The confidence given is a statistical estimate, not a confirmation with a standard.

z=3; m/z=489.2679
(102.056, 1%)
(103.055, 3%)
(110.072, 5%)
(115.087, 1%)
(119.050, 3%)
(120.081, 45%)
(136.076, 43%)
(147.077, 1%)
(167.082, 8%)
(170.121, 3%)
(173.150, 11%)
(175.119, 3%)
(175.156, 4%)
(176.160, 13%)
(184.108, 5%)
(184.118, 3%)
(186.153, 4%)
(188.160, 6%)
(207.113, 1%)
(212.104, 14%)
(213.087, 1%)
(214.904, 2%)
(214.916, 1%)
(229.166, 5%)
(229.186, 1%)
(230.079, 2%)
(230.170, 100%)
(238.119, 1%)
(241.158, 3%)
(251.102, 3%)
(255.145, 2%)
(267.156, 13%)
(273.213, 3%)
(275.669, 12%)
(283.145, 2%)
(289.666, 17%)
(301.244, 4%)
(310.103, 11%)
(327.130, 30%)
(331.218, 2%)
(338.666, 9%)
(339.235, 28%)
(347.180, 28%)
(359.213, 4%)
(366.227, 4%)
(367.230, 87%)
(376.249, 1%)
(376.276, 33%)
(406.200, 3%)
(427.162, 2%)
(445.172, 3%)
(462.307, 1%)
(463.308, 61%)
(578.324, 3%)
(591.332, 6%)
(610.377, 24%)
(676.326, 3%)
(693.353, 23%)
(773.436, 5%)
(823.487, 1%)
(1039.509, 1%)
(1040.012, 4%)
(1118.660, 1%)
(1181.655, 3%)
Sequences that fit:
  [+229.1629]-HPNDYFSK[+229.1629] - near certain, 99%
Theoretical neutral mass: 1464.7767 Da
Error: +3.5 ppm
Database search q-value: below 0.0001
Taxon: Mus musculus
Residues whose order the peaks leave open: P2-N3
Matched peaks: 110.072 is imm H | 120.081 is imm F | 136.076 is imm Y | 184.108 is int. PN-CO | 184.118 is b1^2 | 212.104 is int. PN | 230.079 is int. ND | 230.170 is cleaved tag | 289.666 is b3^2 | 327.130 is int. PND | 338.666 is b4-NH3^2 | 339.235 is a1 | 347.180 is b4^2 | 367.230 is b1 | 376.276 is y1 | 463.308 is y2 | 578.324 is b3 | 610.377 is y3 | 676.326 is b4-NH3 | 693.353 is b4 | 773.436 is y4

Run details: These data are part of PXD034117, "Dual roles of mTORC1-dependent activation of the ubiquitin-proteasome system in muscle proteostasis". The origin of the sample is Mus musculus. Conditions of this sample: material: skeletal muscle. Peptides were generated by digestion with trypsin. Instrument used: Q Exactive HF.